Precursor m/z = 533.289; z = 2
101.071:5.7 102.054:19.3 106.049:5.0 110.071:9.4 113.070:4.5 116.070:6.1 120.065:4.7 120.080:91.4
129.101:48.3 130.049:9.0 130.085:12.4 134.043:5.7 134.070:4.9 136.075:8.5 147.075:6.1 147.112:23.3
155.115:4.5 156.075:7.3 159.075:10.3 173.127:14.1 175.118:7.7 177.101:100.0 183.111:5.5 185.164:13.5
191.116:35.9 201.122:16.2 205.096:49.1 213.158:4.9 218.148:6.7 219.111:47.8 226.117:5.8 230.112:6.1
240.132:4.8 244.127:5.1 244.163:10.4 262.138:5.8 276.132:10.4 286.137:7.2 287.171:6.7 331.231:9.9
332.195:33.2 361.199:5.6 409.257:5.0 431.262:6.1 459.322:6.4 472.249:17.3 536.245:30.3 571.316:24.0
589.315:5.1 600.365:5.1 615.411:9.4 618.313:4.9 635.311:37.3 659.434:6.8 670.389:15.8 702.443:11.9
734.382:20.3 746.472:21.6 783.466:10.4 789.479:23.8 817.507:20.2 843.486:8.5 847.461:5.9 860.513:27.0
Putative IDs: {"AFLVVGGGAM(+15.99)K": "90%"}
Mods: oxidation on M10
Intensity explained: 43%
Bond coverage: 5 of 10
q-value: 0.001
From protein: Iron-containing alcohol dehydrogenase (GXM18_03900, A0ABX6J7A6)
Residues whose order the peaks leave open: A1-F2, G6-M10
Peak annotations: 120.080: Imm-F | 129.101: y1-H2O+ | 219.111: b2+ | 635.311: y7+ | 191.116: a2+ | 332.195: b3+ | 536.245: y6+ | 571.316: y7-CH4SO+ | 147.112: y1+ | 734.382: y8+ | 472.249: y6-CH4SO+ | 130.085: y1-NH3+ | 783.466: y9-CH4SO+ | 431.262: b4+ | 847.461: y9+

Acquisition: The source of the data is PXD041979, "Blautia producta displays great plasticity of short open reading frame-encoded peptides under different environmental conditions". Taxon: Blautia producta ATCC 27340 = DSM 2950. The sample: strain: DSM 2950; genome: CP039126; material: cells; time: exponential phase; medium: YCFA; extract: low-molecular-weight fraction, basic depletion (ACN/TEAB). Digestion was done with trypsin. MS2 fragmentation method: HCD.